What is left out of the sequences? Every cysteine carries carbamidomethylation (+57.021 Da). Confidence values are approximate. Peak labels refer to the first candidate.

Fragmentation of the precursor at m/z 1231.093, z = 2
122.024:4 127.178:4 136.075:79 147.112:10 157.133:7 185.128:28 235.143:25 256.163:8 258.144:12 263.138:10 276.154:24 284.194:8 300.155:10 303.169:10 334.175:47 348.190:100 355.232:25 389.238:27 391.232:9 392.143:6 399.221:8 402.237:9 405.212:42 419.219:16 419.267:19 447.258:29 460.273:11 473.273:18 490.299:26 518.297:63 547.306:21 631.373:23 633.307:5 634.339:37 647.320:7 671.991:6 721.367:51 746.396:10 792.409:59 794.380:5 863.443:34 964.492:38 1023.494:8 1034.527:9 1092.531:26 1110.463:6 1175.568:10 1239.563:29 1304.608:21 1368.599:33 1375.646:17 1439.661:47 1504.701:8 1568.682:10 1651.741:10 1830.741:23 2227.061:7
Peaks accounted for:
mz,ion
136.08,imm. Y
147.11,y1
157.13,a2
185.13,b2
235.14,int. YV-CO
258.14,y2-H2O
263.14,int. YV
276.15,y2
284.19,int. VAL
300.16,int. ALD
334.18,int. AYV
348.19,b3
389.24,y3
392.14,int. DFE
399.22,int. VALD
405.21,int. AYVA
447.26,b4
460.27,y4
490.30,a5
518.30,b5
547.31,y5
631.37,b6
634.34,y6
721.37,y7
746.40,b7
792.41,y8
863.44,y9
964.49,y10
1439.66,y14
1504.70,y15-CH4SO
1651.74,b15-H2O
Putative IDs:
1) LAYVALDFEAEM[Oxidation]QTAASSSALEK	0.99
Molecular formula: C107H169N25O39S
Calculated mass: 2460.1730 Da
Intensity explained: 73%
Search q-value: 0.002
Order taken from the database: L1-A2, F8-E9, A10-Q13

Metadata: Organisms in this study: Dictyostelium discoideum and Salmonella enterica subsp. enterica serovar Typhimurium str. 14028S. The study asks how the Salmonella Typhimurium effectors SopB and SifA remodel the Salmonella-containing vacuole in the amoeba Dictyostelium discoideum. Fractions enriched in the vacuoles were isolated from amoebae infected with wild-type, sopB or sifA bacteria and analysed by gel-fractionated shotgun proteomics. Enzymatic digestion was performed using trypsin. Note that the data were acquired on Q Exactive with HCD fragmentation.